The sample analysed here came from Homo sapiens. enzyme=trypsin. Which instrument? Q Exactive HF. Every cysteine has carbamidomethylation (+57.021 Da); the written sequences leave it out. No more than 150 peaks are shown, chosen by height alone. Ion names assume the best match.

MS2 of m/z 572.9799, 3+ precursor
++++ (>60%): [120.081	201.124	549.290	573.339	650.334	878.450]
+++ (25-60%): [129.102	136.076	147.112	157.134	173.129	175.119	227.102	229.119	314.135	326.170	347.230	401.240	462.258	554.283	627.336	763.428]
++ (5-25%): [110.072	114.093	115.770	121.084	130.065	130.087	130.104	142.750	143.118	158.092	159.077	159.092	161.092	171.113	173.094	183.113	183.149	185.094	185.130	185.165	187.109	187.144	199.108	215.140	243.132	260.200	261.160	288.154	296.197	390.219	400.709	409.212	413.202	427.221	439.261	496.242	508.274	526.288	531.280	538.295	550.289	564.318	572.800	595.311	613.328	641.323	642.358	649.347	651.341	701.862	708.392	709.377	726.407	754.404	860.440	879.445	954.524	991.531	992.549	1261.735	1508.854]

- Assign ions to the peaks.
  y(1) at 147.112 | y(2) at 260.200 | y(3) at 347.230 | y(4) at 462.258 | y(5) at 549.290 | y(6) at 650.334 | y(7) at 763.428 | y(8) at 878.450 | y(9) at 991.531 | b(2) at 201.124 | b(4) at 401.240 | b(6) at 627.336 | b(7) at 726.407 | b(9) at 954.524 | y(1)-H2O at 129.102 | y(1)-NH3 at 130.087 | y(5)-H2O at 531.280 | y(8)-H2O at 860.440 | b(2)-H2O at 183.113 | b(3)-H2O at 296.197 | b(7)-H2O at 708.392 | a(2) at 173.129 | internal SP at 185.094 | internal LT-CO at 187.144 | internal PE-CO at 199.108 | internal LT at 215.140 | internal PE at 227.102 | internal EV at 229.119 | internal SLS at 288.154 | internal SPE at 314.135 | internal PEV at 326.170 | internal SPEV at 413.202 | internal LSPE at 427.221 | internal PEVLD at 554.283 | y(1)-H2O M+1 at 130.104 | y(5) M+1 at 550.289 | y(6) M+1 at 651.341 | y(8) M+1 at 879.445

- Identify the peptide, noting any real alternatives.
  LSLSPEVLDLTSN[Deamidated]SLK - 99%

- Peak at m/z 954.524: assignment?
  m/z 954.524 is labelled b(9), which refers to the first 9 residues (LSLSPEVLD), charge 1+.

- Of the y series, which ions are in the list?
  y1, y2, y3, y4, y5, y6, y7, y8 and y9.

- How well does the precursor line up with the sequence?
  The error is -0.8 ppm, given a calculated m/z of 572.9804.

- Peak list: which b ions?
  b2, b4, b6, b7 and b9.